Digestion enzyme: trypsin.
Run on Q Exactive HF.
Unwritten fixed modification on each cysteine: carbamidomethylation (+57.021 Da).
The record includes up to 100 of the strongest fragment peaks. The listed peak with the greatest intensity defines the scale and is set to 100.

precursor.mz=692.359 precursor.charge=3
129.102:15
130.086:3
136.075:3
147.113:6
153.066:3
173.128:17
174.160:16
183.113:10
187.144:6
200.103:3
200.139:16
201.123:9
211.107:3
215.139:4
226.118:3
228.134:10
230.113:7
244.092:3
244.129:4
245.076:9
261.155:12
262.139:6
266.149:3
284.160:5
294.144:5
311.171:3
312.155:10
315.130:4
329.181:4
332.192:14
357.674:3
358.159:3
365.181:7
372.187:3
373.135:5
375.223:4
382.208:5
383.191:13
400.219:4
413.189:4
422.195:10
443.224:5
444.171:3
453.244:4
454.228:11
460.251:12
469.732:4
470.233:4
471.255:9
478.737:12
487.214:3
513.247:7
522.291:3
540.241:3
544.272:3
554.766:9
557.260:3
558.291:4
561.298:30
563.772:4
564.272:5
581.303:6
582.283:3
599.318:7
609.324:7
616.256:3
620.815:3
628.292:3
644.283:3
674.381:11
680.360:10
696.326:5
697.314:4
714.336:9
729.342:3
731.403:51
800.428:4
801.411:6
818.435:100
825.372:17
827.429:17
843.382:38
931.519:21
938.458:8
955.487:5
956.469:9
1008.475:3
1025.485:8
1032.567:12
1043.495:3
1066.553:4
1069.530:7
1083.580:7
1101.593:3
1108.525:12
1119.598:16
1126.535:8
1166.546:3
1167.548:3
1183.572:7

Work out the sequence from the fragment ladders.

In neutral form, the 3+ precursor at m/z 692.359 has a mass of 2074.055 Da.

Reading from the C-terminal end, the y series starts at water plus a proton (19.018):
y1 147.113: +128.095 = K
y2 261.155: +114.042 = N
y3 332.192: +71.037 = A
y4 460.251: +128.059 = Q
y5 561.298: +101.047 = T
y6 674.381: +113.083 = L/I
y7 731.403: +57.022 = G
y8 818.435: +87.032 = S
y9 931.519: +113.084 = L/I
y10 1032.567: +101.048 = T
y11 1119.598: +87.031 = S
Remainder from the last y ion to MH+: 955.46 = a stretch that the mass alone does not identify

b ladder from the N-terminus, baseline proton = 1.007:
b2 228.134: +227.127 = perhaps A + R, or L/I + N, or Q + V (order unknown)
b3 329.181: +101.047 = T
b4 400.219: +71.038 = A
b5 471.255: +71.036 = A
b6 599.318: +128.063 = Q
b7 714.336: +115.018 = D
b8 843.382: +129.046 = E
b9 956.469: +113.087 = L/I
b10 1043.495: +87.026 = S

Partial sequence: (227.127 Da)TAAQDELSTLSGLTQANK. L = Leu or Ile.

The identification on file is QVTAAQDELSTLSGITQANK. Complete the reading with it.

- QV: calculated 227.127, observed 227.127
Whole peptide: calculated 2074.054 Da, measured 2074.055.

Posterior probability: 99%
What each peak is: 818.435 is y8 | 731.403 is y7 | 843.382 is b8 | 561.298 is y5 | 931.519 is y9 | 825.372 is b8-H2O | 1119.598 is y11 | 200.139 is a2 | 129.102 is y1-H2O | 332.192 is y3 | 383.191 is b4-NH3 | 261.155 is y2 | 460.251 is y4 | 1032.567 is y10 | 674.381 is y6 | 454.228 is b5-NH3 | 312.155 is b3-NH3 | 228.134 is b2 | 956.469 is b9 | 714.336 is b7 | 245.076 is int. DE | 471.255 is b5 | 938.458 is b9-H2O | 1025.485 is b10-H2O | 1126.535 is b11-H2O | 230.113 is int. TQ | 599.318 is b6 | 581.303 is b6-H2O | 187.144 is int. TL-CO | 147.113 is y1 | 801.411 is y8-NH3 | 443.224 is y4-NH3 | 373.135 is int. QDE | 696.326 is b7-H2O | 382.208 is b4-H2O | 453.244 is b5-H2O | 244.129 is y2-NH3 | 400.219 is b4 | 697.314 is b7-NH3 | 329.181 is b3 | 315.130 is int. AQD | 800.428 is y8-H2O | 215.139 is int. TL | 358.159 is int. DEL | 372.187 is int. TAAQ | 444.171 is int. AQDE | 544.272 is y5-NH3 | 311.171 is b3-H2O | 130.086 is y1-NH3 | 200.103 is int. AQ | 211.107 is b2-NH3 | 1043.495 is b10 | 582.283 is b6-NH3 | 1101.593 is y11-H2O | 244.092 is int. QD
Likely co-fragmented peptide: SLNNQFASFIDK [z=2] - 201.123 is b2 | 262.139 is y2 | 375.223 is y3 | 522.291 is y4 | 609.324 is y5 | 680.360 is y6 | 827.429 is y7 | 955.487 is y8 | 1069.530 is y9 | 1183.572 is y10